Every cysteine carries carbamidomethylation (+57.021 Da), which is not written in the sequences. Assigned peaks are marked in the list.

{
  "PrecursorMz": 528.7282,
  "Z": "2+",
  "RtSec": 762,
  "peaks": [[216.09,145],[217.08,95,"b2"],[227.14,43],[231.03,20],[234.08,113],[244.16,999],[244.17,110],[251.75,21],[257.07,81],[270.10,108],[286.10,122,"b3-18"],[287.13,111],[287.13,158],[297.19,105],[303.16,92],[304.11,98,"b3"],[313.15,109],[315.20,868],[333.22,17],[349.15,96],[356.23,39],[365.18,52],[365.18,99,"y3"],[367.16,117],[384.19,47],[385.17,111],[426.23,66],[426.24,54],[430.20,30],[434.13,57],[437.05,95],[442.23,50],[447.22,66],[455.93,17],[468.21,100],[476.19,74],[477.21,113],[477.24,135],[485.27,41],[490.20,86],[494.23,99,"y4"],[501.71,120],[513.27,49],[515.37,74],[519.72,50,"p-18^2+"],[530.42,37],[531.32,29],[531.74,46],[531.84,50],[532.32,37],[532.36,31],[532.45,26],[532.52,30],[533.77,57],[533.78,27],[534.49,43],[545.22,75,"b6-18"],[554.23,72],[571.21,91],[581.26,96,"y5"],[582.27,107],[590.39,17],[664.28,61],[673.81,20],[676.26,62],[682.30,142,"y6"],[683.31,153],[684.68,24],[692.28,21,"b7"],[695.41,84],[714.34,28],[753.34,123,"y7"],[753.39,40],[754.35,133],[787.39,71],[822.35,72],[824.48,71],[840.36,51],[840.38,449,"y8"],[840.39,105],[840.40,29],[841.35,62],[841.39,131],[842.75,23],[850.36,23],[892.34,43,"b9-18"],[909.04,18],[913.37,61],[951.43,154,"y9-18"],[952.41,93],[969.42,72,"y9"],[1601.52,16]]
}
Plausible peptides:
1. SESATSESMK | 99%
Mods: none; Elemental formula: C40H69N11O20S; Monoisotopic mass: 1055.4441 Da; Precursor error: -2.1 ppm; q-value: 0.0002; Source protein: DUF11 domain-containing protein (NEF87_004105, A0ABY6HWE5); Residues: 97-106

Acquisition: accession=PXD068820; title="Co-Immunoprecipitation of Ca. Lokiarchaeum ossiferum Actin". Biological source: Candidatus Lokiarchaeum ossiferum. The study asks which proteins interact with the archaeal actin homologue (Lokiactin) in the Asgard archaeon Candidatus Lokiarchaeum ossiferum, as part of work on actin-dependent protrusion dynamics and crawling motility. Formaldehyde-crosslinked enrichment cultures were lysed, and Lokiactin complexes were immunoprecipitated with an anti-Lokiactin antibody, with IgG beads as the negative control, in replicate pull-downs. Experimental condition: material: formaldehyde-crosslinked cell lysate; treatment: IgG beads (control); extract: immunoprecipitation, on-bead digest. The protease used was trypsin. Mass spectrometer: timsTOF HT.